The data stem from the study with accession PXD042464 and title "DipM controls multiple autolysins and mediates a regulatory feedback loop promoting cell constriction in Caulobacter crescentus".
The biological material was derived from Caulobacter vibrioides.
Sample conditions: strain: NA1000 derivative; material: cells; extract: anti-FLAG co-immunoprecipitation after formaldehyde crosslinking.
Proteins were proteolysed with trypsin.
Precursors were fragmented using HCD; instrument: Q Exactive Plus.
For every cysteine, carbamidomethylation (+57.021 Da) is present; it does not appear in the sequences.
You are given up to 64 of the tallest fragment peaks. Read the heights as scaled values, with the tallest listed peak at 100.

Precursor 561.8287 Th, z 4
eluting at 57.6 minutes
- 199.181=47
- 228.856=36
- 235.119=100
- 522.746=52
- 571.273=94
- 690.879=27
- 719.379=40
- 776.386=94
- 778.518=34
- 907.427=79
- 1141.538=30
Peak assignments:
| m/z | ion |
|---|---|
| 776.39 | y8 |
| 907.43 | y9 +M |
| 522.75 | y10++ +H |
| 1141.54 | y11 +P |
| 571.27 | y11++ |
| 778.52 | b7 |
| 199.18 | a2 |
| 235.12 | internal PH |
Candidate peptides: {"LLKLPNVVLLPHMGSATVEGR": "probable, 90%"}
Precursor mass error: +1.5 ppm; Bonds covered: 5 of 20; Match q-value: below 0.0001; Order not fixed by the main ion series: L1-V7, V8-L10, G14-R21